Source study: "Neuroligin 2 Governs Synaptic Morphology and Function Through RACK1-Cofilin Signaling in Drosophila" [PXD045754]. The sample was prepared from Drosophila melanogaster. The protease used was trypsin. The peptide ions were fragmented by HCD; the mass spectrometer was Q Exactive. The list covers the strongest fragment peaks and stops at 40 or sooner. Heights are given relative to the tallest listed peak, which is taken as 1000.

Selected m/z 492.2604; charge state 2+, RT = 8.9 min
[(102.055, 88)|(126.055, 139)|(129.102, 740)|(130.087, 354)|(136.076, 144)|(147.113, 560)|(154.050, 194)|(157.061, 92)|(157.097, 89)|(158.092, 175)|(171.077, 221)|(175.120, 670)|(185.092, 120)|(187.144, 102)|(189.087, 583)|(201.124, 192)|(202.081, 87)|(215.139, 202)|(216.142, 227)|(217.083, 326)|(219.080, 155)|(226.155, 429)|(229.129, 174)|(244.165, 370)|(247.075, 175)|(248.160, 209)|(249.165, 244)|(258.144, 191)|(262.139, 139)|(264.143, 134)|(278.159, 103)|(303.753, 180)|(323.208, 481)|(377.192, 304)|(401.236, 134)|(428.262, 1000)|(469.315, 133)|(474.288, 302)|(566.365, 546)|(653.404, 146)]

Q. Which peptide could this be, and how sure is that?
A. SENSPPKPK
Probability correct: 99%

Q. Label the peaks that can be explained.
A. immonium E at 102.055, y1-H2O at 129.102, y1-NH3 at 130.087, y1 at 147.113, a2 at 189.087, b2 at 217.083, y2-H2O at 226.155, y2 at 244.165, PPK internal at 323.208, y4 at 469.315, y5 at 566.365, y6 at 653.404

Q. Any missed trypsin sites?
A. None.

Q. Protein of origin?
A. Isoform 2 of Nicotinate phosphoribosyltransferase (Naprt, Q9VQX4-2), residues 323 to 331; it is shared, with other genes numbering 2.

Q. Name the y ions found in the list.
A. y1, y2, y4, y5 and y6.